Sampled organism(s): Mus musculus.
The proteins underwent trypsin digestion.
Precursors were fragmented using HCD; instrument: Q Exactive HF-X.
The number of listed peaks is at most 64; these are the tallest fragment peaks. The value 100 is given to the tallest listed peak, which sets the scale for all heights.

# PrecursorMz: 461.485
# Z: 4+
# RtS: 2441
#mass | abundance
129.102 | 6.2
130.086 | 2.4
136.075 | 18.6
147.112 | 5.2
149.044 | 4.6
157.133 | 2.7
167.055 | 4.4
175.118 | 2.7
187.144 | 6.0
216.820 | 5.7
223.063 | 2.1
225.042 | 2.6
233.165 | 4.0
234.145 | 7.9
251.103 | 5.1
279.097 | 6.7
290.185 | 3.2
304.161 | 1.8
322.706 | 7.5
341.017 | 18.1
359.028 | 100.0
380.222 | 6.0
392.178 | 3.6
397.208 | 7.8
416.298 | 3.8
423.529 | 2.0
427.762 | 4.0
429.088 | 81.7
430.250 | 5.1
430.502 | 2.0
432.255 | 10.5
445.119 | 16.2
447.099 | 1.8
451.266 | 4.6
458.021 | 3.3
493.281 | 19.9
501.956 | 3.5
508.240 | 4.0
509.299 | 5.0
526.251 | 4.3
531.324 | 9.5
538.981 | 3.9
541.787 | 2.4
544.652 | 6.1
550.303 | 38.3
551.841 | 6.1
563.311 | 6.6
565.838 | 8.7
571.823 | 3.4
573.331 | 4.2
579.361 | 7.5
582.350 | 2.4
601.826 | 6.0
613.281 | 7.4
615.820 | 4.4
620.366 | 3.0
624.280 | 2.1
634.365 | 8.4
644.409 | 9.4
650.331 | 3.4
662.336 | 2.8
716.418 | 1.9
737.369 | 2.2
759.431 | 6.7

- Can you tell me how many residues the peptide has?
  Peptide length = 15 residues.

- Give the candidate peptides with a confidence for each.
  - FLRSIRPDNMSEYSK: confident

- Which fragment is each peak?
  550.303 -> b9++, 493.281 -> b8++, 136.075 -> immonium Y, 234.145 -> y2, 397.208 -> y3, 613.281 -> y5, 129.102 -> y1-H2O, 147.112 -> y1, 615.820 -> b10++, 526.251 -> y4, 508.240 -> y4-H2O, 233.165 -> a2, 650.331 -> b11-H2O++, 541.787 -> b9-NH3++, 130.086 -> y1-NH3

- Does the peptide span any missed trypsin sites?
  Missed after R3; count 1.

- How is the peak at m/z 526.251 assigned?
  What appears at m/z 526.251 is y4, namely the last 4 residues (EYSK), charge 1+.

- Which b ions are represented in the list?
  b8, b9 and b10.